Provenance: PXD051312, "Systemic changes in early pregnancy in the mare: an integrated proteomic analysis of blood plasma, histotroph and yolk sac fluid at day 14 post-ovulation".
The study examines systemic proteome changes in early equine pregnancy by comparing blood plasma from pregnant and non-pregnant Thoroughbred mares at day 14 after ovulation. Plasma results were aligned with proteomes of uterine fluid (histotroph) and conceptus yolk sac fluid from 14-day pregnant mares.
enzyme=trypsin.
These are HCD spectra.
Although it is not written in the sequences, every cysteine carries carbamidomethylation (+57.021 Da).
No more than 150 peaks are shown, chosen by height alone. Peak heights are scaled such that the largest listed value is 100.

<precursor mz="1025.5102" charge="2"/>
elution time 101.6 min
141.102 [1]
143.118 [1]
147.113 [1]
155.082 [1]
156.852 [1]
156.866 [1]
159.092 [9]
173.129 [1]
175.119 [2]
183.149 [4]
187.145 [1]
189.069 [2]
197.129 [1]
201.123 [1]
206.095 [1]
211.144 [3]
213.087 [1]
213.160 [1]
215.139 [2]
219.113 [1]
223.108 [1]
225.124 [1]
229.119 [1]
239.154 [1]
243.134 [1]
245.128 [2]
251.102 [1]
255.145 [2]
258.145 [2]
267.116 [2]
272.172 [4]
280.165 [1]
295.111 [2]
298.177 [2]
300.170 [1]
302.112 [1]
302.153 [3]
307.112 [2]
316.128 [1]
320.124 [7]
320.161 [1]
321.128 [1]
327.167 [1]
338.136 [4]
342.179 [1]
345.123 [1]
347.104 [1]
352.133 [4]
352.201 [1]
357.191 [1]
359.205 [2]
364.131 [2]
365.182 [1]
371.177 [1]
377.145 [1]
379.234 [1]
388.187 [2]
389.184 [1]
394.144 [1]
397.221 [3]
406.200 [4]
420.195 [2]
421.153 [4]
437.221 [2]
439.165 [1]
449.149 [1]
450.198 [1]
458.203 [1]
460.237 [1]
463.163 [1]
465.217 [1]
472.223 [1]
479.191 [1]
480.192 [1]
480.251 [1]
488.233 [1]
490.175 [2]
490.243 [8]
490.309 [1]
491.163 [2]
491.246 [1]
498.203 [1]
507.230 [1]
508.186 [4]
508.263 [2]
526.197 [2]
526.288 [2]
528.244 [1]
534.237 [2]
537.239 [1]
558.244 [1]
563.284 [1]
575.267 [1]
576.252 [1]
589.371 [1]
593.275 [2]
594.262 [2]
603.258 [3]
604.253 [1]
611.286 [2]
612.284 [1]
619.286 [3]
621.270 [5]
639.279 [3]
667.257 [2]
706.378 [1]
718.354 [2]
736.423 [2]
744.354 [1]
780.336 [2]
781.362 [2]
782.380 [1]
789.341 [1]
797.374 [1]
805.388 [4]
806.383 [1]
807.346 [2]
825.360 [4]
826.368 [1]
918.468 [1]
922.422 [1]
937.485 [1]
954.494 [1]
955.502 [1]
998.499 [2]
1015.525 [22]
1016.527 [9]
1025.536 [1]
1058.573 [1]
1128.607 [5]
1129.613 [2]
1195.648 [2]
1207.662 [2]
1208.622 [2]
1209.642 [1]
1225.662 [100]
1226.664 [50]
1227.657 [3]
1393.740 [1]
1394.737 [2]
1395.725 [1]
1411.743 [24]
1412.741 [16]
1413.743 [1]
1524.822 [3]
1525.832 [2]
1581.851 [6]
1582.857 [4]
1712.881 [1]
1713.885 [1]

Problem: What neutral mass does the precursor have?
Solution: 2049.006 Da, i.e. (m/z − 1.00728) × 2.

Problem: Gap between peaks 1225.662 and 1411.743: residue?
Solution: Here the gap is 186.081, a match for tryptophan (W) with its residue mass of 186.079.

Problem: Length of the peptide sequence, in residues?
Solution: It contains 18 residues.

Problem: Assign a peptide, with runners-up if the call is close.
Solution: SSYMGLWPLPLSVEMSPR - 0.99

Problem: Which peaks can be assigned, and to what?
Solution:
y1: 175.119
y2: 272.172
y3: 359.205
y4: 490.243
y5: 619.286
y6: 718.354
y7: 805.388
y8: 918.468
y9: 1015.525
y9++: 508.263
y10: 1128.607
y11: 1225.662
y12: 1411.743
y12++: 706.378
y13: 1524.822
y14: 1581.851
y15: 1712.881
b3: 338.136
b5: 526.197
b6: 639.279
b7: 825.360
b8: 922.422
y2-NH3: 255.145
y3-NH3: 342.179
y9-NH3: 998.499
y11-H2O: 1207.662
y11-NH3: 1208.622
y12-H2O: 1393.740
b3-H2O: 320.124
b5-H2O: 508.186
b6-H2O: 621.270
b7-H2O: 807.346
a5: 498.203
a6: 611.286
internal-LS-CO: 173.129
internal-PL-CO: 183.149
internal-MG: 189.069
internal-LS: 201.123
internal-PL: 211.144
internal-SY-CO: 223.108
internal-VE: 229.119
internal-SY: 251.102
internal-YM-CO: 267.116
internal-PLS-H2O: 280.165
internal-YM: 295.111
internal-PLS: 298.177
internal-LW: 300.170
internal-MGL: 302.153
internal-YMG: 352.133
internal-GLW: 357.191
internal-LWP: 397.221
internal-SYMG: 439.165
internal-YMGL: 465.217
internal-MGLW: 488.233
internal-PLSVE: 526.288
immonium W: 159.092
b3-H2O isotope: 321.128
y4 isotope: 491.246
a6 isotope: 612.284
b7 isotope: 826.368
y9 isotope: 1016.527
y10 isotope: 1129.613
y11 isotope: 1226.664
y11 2nd isotope: 1227.657
y12 isotope: 1412.741
y12 2nd isotope: 1413.743
y13 isotope: 1525.832
y14 isotope: 1582.857
y15 isotope: 1713.885

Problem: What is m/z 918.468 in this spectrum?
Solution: The peak at m/z 918.468 is y8: the last 8 residues (LSVEMSPR), charge 1+.

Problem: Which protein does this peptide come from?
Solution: Beta-hexosaminidase (HEXB, F6VE62), residues 28 to 45.

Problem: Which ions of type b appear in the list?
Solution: b3, b5, b6, b7 and b8.

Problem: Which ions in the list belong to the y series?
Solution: y1, y2, y3, y4, y5, y6, y7, y8, y9, y10, y11, y12, y13, y14 and y15.